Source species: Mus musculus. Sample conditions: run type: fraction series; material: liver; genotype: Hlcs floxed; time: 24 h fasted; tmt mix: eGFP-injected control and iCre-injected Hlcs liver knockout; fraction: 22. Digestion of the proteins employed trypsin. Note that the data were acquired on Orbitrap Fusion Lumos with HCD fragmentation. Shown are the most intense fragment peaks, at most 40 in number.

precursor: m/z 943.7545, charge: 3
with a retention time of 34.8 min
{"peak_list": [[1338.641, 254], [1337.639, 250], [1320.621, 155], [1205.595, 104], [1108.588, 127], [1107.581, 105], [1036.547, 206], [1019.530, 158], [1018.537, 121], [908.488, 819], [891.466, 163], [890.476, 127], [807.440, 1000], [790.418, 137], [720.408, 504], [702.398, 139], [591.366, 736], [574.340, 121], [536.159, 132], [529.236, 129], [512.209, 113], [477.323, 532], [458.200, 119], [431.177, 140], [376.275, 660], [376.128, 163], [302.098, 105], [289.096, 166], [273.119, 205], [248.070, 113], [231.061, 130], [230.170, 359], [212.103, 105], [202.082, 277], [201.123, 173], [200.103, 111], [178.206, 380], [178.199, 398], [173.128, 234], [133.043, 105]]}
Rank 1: NSAGQAEC(cam)SC(cam)QVTVDDAQTSENTK(tmt) [confident]
Chemical formula: C107[13C]4H182N33[15N]O48S2
Matched intensity: 90%
From protein: Myosin light chain kinase, smooth muscle (Mylk, Q6PDN3)
Protein's organism: Mus musculus
Peak labels: {"y5": 807.440, "y6": 908.488, "y3": 591.366, "y1": 376.275, "y2": 477.323, "y4": 720.408, "intact tag": 230.170, "b2": 202.082, "y10 iso1": 1338.641, "y10": 1337.639, "int VT-CO": 173.128, "y7": 1036.547, "b3": 273.119, "int VT": 201.123, "int C(cam)Q": 289.096, "int SC(cam)Q": 376.128, "y6-NH3": 891.466, "y10-NH3": 1320.621, "int TVDD": 431.177, "y4-H2O": 702.398, "y5-NH3": 790.418, "int C(cam)SC(cam)Q": 536.159, "int DD": 231.061, "b6": 529.236, "y6-H2O": 890.476, "y8 iso1": 1108.588, "y7-H2O": 1018.537, "y3-NH3": 574.340, "b5": 458.200, "int C(cam)S": 248.070, "b6-NH3": 512.209, "int QA": 200.103, "int DDA": 302.098, "immonium C(cam)": 133.043, "y8": 1107.581, "y9-NH3": 1205.595}